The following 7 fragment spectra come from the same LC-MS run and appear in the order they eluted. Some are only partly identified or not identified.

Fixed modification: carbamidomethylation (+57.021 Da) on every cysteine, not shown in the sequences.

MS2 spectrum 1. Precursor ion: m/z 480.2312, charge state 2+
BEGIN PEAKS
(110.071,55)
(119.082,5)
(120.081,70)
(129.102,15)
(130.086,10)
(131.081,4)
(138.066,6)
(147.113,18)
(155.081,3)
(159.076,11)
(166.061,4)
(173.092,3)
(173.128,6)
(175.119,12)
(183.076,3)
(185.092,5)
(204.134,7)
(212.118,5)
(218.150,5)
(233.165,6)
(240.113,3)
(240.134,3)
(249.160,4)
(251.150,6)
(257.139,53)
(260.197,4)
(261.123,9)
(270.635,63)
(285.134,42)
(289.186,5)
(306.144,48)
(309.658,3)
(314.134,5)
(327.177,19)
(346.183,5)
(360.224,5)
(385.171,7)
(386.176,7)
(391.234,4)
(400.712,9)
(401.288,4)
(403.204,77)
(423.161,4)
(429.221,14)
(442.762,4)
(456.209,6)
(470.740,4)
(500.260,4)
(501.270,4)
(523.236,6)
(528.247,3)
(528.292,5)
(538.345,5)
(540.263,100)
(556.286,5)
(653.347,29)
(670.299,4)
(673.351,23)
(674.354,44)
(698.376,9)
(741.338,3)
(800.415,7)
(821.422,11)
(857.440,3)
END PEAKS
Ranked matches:
1) TCCHLIR (prob. 55%)
Measured neutral mass: 958.448 Da
Peak annotations:
BEGIN PEAKS
(110.071,55) "imm H"
(119.082,5) "n/a"
(120.081,70) "n/a"
(129.102,15) "n/a"
(130.086,10) "n/a"
(131.081,4) "n/a"
(138.066,6) "n/a"
(147.113,18) "n/a"
(155.081,3) "n/a"
(159.076,11) "n/a"
(166.061,4) "n/a"
(173.092,3) "n/a"
(173.128,6) "n/a"
(175.119,12) "y1"
(183.076,3) "n/a"
(185.092,5) "n/a"
(204.134,7) "n/a"
(212.118,5) "n/a"
(218.150,5) "n/a"
(233.165,6) "n/a"
(240.113,3) "n/a"
(240.134,3) "n/a"
(249.160,4) "n/a"
(251.150,6) "n/a"
(257.139,53) "n/a"
(260.197,4) "n/a"
(261.123,9) "n/a"
(270.635,63) "n/a"
(285.134,42) "n/a"
(289.186,5) "n/a"
(306.144,48) "n/a"
(309.658,3) "n/a"
(314.134,5) "n/a"
(327.177,19) "n/a"
(346.183,5) "n/a"
(360.224,5) "n/a"
(385.171,7) "n/a"
(386.176,7) "n/a"
(391.234,4) "n/a"
(400.712,9) "n/a"
(401.288,4) "y3"
(403.204,77) "n/a"
(423.161,4) "n/a"
(429.221,14) "n/a"
(442.762,4) "n/a"
(456.209,6) "n/a"
(470.740,4) "n/a"
(500.260,4) "n/a"
(501.270,4) "n/a"
(523.236,6) "n/a"
(528.247,3) "n/a"
(528.292,5) "n/a"
(538.345,5) "y4"
(540.263,100) "n/a"
(556.286,5) "n/a"
(653.347,29) "n/a"
(670.299,4) "n/a"
(673.351,23) "n/a"
(674.354,44) "n/a"
(698.376,9) "y5"
(741.338,3) "n/a"
(800.415,7) "n/a"
(821.422,11) "n/a"
(857.440,3) "n/a"
END PEAKS

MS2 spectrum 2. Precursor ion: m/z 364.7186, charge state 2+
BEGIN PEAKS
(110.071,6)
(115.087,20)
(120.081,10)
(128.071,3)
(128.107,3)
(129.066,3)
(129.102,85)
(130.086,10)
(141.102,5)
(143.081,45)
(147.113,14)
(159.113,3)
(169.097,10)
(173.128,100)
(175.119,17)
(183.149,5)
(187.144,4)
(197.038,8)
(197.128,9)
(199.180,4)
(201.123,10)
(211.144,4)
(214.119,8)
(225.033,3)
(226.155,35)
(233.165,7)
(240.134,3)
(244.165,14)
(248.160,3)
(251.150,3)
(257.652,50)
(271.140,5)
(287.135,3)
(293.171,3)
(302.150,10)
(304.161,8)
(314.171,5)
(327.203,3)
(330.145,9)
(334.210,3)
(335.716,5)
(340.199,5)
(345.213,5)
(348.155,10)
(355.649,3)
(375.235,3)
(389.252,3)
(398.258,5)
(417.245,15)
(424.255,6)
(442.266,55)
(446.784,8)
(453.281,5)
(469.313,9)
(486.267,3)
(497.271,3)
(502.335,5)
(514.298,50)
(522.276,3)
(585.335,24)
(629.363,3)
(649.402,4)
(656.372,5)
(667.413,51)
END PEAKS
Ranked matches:
1) LPVGGGTK (prob. 15%)
2) KPTSAPK (prob. 10%)
More than one sequence is compatible with the scan.
Measured neutral mass: 727.423 Da
Peak annotations under the best match:
BEGIN PEAKS
(110.071,6) "n/a"
(115.087,20) "n/a"
(120.081,10) "n/a"
(128.071,3) "n/a"
(128.107,3) "n/a"
(129.066,3) "n/a"
(129.102,85) "y1-18"
(130.086,10) "y1-17"
(141.102,5) "n/a"
(143.081,45) "n/a"
(147.113,14) "y1"
(159.113,3) "n/a"
(169.097,10) "n/a"
(173.128,100) "n/a"
(175.119,17) "n/a"
(183.149,5) "a2"
(187.144,4) "n/a"
(197.038,8) "n/a"
(197.128,9) "n/a"
(199.180,4) "n/a"
(201.123,10) "n/a"
(211.144,4) "b2"
(214.119,8) "n/a"
(225.033,3) "n/a"
(226.155,35) "n/a"
(233.165,7) "n/a"
(240.134,3) "n/a"
(244.165,14) "n/a"
(248.160,3) "y2"
(251.150,3) "n/a"
(257.652,50) "n/a"
(271.140,5) "n/a"
(287.135,3) "n/a"
(293.171,3) "n/a"
(302.150,10) "n/a"
(304.161,8) "n/a"
(314.171,5) "n/a"
(327.203,3) "n/a"
(330.145,9) "n/a"
(334.210,3) "n/a"
(335.716,5) "n/a"
(340.199,5) "n/a"
(345.213,5) "n/a"
(348.155,10) "n/a"
(355.649,3) "n/a"
(375.235,3) "n/a"
(389.252,3) "n/a"
(398.258,5) "n/a"
(417.245,15) "n/a"
(424.255,6) "b5"
(442.266,55) "n/a"
(446.784,8) "n/a"
(453.281,5) "n/a"
(469.313,9) "n/a"
(486.267,3) "n/a"
(497.271,3) "n/a"
(502.335,5) "n/a"
(514.298,50) "n/a"
(522.276,3) "n/a"
(585.335,24) "n/a"
(629.363,3) "n/a"
(649.402,4) "n/a"
(656.372,5) "n/a"
(667.413,51) "n/a"
END PEAKS

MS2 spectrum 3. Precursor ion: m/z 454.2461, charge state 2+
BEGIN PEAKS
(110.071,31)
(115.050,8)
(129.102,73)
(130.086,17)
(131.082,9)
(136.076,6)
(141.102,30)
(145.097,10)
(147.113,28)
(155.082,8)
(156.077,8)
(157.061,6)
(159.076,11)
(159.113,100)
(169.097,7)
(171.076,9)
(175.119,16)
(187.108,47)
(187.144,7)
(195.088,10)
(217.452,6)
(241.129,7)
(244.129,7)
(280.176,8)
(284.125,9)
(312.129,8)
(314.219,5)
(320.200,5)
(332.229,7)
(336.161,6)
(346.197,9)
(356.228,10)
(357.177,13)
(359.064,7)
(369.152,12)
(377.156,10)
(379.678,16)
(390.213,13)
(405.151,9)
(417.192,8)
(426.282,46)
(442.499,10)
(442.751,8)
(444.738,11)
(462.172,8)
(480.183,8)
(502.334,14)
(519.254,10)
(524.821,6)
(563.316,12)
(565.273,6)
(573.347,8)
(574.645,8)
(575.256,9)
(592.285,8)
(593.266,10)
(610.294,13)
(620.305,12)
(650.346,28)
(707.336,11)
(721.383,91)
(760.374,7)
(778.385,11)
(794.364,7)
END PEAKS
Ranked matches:
1) SVASSSTLR (prob. 70%)
Measured neutral mass: 906.478 Da
Peak annotations:
BEGIN PEAKS
(110.071,31) "n/a"
(115.050,8) "n/a"
(129.102,73) "n/a"
(130.086,17) "n/a"
(131.082,9) "n/a"
(136.076,6) "n/a"
(141.102,30) "n/a"
(145.097,10) "n/a"
(147.113,28) "n/a"
(155.082,8) "n/a"
(156.077,8) "n/a"
(157.061,6) "n/a"
(159.076,11) "n/a"
(159.113,100) "a2"
(169.097,7) "b2-18"
(171.076,9) "n/a"
(175.119,16) "y1"
(187.108,47) "b2"
(187.144,7) "n/a"
(195.088,10) "n/a"
(217.452,6) "n/a"
(241.129,7) "n/a"
(244.129,7) "n/a"
(280.176,8) "n/a"
(284.125,9) "n/a"
(312.129,8) "n/a"
(314.219,5) "n/a"
(320.200,5) "n/a"
(332.229,7) "n/a"
(336.161,6) "n/a"
(346.197,9) "n/a"
(356.228,10) "n/a"
(357.177,13) "n/a"
(359.064,7) "n/a"
(369.152,12) "n/a"
(377.156,10) "n/a"
(379.678,16) "n/a"
(390.213,13) "n/a"
(405.151,9) "n/a"
(417.192,8) "n/a"
(426.282,46) "n/a"
(442.499,10) "n/a"
(442.751,8) "n/a"
(444.738,11) "n/a"
(462.172,8) "n/a"
(480.183,8) "n/a"
(502.334,14) "n/a"
(519.254,10) "n/a"
(524.821,6) "n/a"
(563.316,12) "y5"
(565.273,6) "n/a"
(573.347,8) "n/a"
(574.645,8) "n/a"
(575.256,9) "n/a"
(592.285,8) "n/a"
(593.266,10) "n/a"
(610.294,13) "n/a"
(620.305,12) "n/a"
(650.346,28) "y6"
(707.336,11) "n/a"
(721.383,91) "y7"
(760.374,7) "n/a"
(778.385,11) "n/a"
(794.364,7) "n/a"
END PEAKS
Apparently also in the isolation window: GGSSTEGWK (2+), giving 115.050 b2, 147.113 y1, 390.213 y3, 519.254 y4, 620.305 y5, 707.336 y6, 794.364 y7

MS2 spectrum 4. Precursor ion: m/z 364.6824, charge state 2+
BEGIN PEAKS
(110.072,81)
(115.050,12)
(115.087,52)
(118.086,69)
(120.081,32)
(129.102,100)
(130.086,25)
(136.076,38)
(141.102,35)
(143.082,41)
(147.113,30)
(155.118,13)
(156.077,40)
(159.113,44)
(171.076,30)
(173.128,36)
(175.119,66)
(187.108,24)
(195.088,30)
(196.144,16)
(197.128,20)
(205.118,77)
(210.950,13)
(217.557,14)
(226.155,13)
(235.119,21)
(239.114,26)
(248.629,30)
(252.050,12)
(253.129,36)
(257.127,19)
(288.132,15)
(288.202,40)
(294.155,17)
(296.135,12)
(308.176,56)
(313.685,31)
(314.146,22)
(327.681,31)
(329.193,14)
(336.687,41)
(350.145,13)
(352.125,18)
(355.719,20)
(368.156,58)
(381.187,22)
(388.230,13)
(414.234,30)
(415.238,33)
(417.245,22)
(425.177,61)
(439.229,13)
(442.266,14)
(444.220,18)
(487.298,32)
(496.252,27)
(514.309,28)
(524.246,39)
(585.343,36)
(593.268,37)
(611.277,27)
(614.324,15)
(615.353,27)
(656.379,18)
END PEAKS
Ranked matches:
1) TEHGVSV (prob. 35%)
Measured neutral mass: 727.350 Da
Peak annotations:
BEGIN PEAKS
(110.072,81) "imm H"
(115.050,12) "n/a"
(115.087,52) "n/a"
(118.086,69) "y1"
(120.081,32) "n/a"
(129.102,100) "n/a"
(130.086,25) "n/a"
(136.076,38) "n/a"
(141.102,35) "n/a"
(143.082,41) "n/a"
(147.113,30) "n/a"
(155.118,13) "n/a"
(156.077,40) "n/a"
(159.113,44) "n/a"
(171.076,30) "n/a"
(173.128,36) "n/a"
(175.119,66) "n/a"
(187.108,24) "y2-18"
(195.088,30) "n/a"
(196.144,16) "n/a"
(197.128,20) "n/a"
(205.118,77) "y2"
(210.950,13) "n/a"
(217.557,14) "n/a"
(226.155,13) "n/a"
(235.119,21) "n/a"
(239.114,26) "n/a"
(248.629,30) "n/a"
(252.050,12) "n/a"
(253.129,36) "n/a"
(257.127,19) "n/a"
(288.132,15) "n/a"
(288.202,40) "n/a"
(294.155,17) "internal HGV"
(296.135,12) "n/a"
(308.176,56) "n/a"
(313.685,31) "n/a"
(314.146,22) "n/a"
(327.681,31) "n/a"
(329.193,14) "n/a"
(336.687,41) "n/a"
(350.145,13) "b3-18"
(352.125,18) "n/a"
(355.719,20) "n/a"
(368.156,58) "b3"
(381.187,22) "internal HGVS"
(388.230,13) "n/a"
(414.234,30) "n/a"
(415.238,33) "n/a"
(417.245,22) "n/a"
(425.177,61) "b4"
(439.229,13) "n/a"
(442.266,14) "n/a"
(444.220,18) "n/a"
(487.298,32) "n/a"
(496.252,27) "a5"
(514.309,28) "n/a"
(524.246,39) "b5"
(585.343,36) "n/a"
(593.268,37) "b6-18"
(611.277,27) "b6"
(614.324,15) "n/a"
(615.353,27) "n/a"
(656.379,18) "n/a"
END PEAKS

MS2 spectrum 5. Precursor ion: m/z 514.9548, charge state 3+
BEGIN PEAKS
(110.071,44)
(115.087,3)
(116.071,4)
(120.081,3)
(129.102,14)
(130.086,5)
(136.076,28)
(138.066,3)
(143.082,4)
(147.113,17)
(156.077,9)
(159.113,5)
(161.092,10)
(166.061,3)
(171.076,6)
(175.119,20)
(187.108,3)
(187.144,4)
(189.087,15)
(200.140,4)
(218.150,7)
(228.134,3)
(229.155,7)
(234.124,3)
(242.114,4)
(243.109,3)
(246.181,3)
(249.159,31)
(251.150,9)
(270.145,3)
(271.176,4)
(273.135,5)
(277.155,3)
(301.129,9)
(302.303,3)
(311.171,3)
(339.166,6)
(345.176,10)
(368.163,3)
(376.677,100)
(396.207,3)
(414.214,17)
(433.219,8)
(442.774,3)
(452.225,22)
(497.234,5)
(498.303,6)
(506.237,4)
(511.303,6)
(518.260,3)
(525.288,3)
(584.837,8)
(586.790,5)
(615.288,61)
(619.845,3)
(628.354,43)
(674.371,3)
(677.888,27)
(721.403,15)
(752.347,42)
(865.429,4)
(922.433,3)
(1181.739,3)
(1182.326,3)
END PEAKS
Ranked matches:
1) TSVSFHRPK[GG]TLR (prob. 98%)
PTMs: a diglycine remnant of ubiquitin on K9
Measured neutral mass: 1541.843 Da
Residues whose order the peaks leave open: R7-L11
Peak annotations:
BEGIN PEAKS
(110.071,44) "imm H"
(115.087,3) "n/a"
(116.071,4) "n/a"
(120.081,3) "imm F"
(129.102,14) "n/a"
(130.086,5) "n/a"
(136.076,28) "n/a"
(138.066,3) "n/a"
(143.082,4) "n/a"
(147.113,17) "n/a"
(156.077,9) "n/a"
(159.113,5) "n/a"
(161.092,10) "a2"
(166.061,3) "n/a"
(171.076,6) "b2-18"
(175.119,20) "y1"
(187.108,3) "n/a"
(187.144,4) "n/a"
(189.087,15) "b2"
(200.140,4) "n/a"
(218.150,7) "n/a"
(228.134,3) "n/a"
(229.155,7) "n/a"
(234.124,3) "n/a"
(242.114,4) "n/a"
(243.109,3) "n/a"
(246.181,3) "n/a"
(249.159,31) "n/a"
(251.150,9) "n/a"
(270.145,3) "b3-18"
(271.176,4) "y2-17"
(273.135,5) "n/a"
(277.155,3) "n/a"
(301.129,9) "n/a"
(302.303,3) "n/a"
(311.171,3) "n/a"
(339.166,6) "n/a"
(345.176,10) "n/a"
(368.163,3) "n/a"
(376.677,100) "n/a"
(396.207,3) "n/a"
(414.214,17) "n/a"
(433.219,8) "n/a"
(442.774,3) "y6^2"
(452.225,22) "n/a"
(497.234,5) "n/a"
(498.303,6) "n/a"
(506.237,4) "n/a"
(511.303,6) "y7^2"
(518.260,3) "n/a"
(525.288,3) "n/a"
(584.837,8) "y8^2"
(586.790,5) "n/a"
(615.288,61) "n/a"
(619.845,3) "y9-17^2"
(628.354,43) "y9^2"
(674.371,3) "n/a"
(677.888,27) "y10^2"
(721.403,15) "y11^2"
(752.347,42) "n/a"
(865.429,4) "n/a"
(922.433,3) "n/a"
(1181.739,3) "n/a"
(1182.326,3) "n/a"
END PEAKS
Apparently also in the isolation window: YLHYYNR (2+), giving 277.155 b2, 414.214 b3, 452.225 y3, 615.288 y4, 752.347 y5, 865.429 y6

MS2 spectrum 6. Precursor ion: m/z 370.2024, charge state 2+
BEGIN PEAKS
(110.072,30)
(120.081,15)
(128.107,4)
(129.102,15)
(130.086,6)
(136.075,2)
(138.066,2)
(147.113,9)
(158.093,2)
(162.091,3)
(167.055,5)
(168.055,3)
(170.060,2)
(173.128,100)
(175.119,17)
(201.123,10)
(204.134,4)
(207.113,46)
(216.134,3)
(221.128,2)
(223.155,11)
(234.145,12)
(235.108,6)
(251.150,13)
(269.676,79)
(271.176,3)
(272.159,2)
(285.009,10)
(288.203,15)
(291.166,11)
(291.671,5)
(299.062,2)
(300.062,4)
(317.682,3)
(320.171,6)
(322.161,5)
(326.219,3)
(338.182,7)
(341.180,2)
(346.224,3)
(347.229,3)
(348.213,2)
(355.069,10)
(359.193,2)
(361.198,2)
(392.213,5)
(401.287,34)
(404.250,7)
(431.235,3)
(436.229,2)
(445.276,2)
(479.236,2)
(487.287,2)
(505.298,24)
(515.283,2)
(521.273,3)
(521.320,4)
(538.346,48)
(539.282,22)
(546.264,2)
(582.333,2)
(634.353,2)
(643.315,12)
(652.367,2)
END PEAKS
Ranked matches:
1) SIFTSGK (prob. 98%)
PTMs: none
Measured neutral mass: 738.390 Da
Residues whose order the peaks leave open: none
Peak annotations:
BEGIN PEAKS
(110.072,30) "n/a"
(120.081,15) "imm F"
(128.107,4) "n/a"
(129.102,15) "y1-18"
(130.086,6) "y1-17"
(136.075,2) "n/a"
(138.066,2) "n/a"
(147.113,9) "y1"
(158.093,2) "n/a"
(162.091,3) "n/a"
(167.055,5) "n/a"
(168.055,3) "n/a"
(170.060,2) "n/a"
(173.128,100) "a2"
(175.119,17) "n/a"
(201.123,10) "b2"
(204.134,4) "y2"
(207.113,46) "n/a"
(216.134,3) "n/a"
(221.128,2) "n/a"
(223.155,11) "n/a"
(234.145,12) "n/a"
(235.108,6) "n/a"
(251.150,13) "n/a"
(269.676,79) "n/a"
(271.176,3) "n/a"
(272.159,2) "n/a"
(285.009,10) "n/a"
(288.203,15) "n/a"
(291.166,11) "y3"
(291.671,5) "n/a"
(299.062,2) "n/a"
(300.062,4) "n/a"
(317.682,3) "y6-18^2"
(320.171,6) "n/a"
(322.161,5) "n/a"
(326.219,3) "n/a"
(338.182,7) "n/a"
(341.180,2) "n/a"
(346.224,3) "n/a"
(347.229,3) "n/a"
(348.213,2) "n/a"
(355.069,10) "n/a"
(359.193,2) "n/a"
(361.198,2) "precursor-18^2"
(392.213,5) "y4"
(401.287,34) "n/a"
(404.250,7) "n/a"
(431.235,3) "n/a"
(436.229,2) "n/a"
(445.276,2) "n/a"
(479.236,2) "n/a"
(487.287,2) "n/a"
(505.298,24) "n/a"
(515.283,2) "n/a"
(521.273,3) "y5-18"
(521.320,4) "n/a"
(538.346,48) "n/a"
(539.282,22) "y5"
(546.264,2) "n/a"
(582.333,2) "n/a"
(634.353,2) "y6-18"
(643.315,12) "n/a"
(652.367,2) "y6"
END PEAKS

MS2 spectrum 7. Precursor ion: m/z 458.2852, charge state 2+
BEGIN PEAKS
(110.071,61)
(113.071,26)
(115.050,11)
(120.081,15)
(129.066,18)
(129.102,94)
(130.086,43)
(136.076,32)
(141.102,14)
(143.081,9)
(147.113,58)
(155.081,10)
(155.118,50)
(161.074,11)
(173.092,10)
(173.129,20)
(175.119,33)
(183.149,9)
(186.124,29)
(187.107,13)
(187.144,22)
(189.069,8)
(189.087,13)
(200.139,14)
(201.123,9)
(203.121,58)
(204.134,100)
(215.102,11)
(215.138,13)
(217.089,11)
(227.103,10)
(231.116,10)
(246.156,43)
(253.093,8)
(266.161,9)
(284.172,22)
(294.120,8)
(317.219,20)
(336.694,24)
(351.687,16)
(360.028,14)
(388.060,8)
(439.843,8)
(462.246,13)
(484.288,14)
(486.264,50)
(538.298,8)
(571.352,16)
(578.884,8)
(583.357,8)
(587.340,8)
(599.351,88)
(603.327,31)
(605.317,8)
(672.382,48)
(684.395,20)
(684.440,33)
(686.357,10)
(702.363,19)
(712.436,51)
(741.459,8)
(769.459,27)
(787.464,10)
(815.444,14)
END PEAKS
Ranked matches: none found
Measured neutral mass: 914.556 Da

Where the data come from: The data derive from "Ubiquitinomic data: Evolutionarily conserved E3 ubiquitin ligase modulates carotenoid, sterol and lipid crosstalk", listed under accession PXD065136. Material from Phaffia rhodozyma was analysed. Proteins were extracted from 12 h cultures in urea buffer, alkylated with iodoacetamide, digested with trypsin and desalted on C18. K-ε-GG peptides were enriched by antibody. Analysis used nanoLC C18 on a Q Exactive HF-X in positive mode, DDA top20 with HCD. The sample: strain: CBS 6938; material: cells; time: 12 h culture; extract: K-ε-GG ubiquitin remnant peptide enrichment. Digestion was done with trypsin. Measured on Q Exactive HF-X (HCD).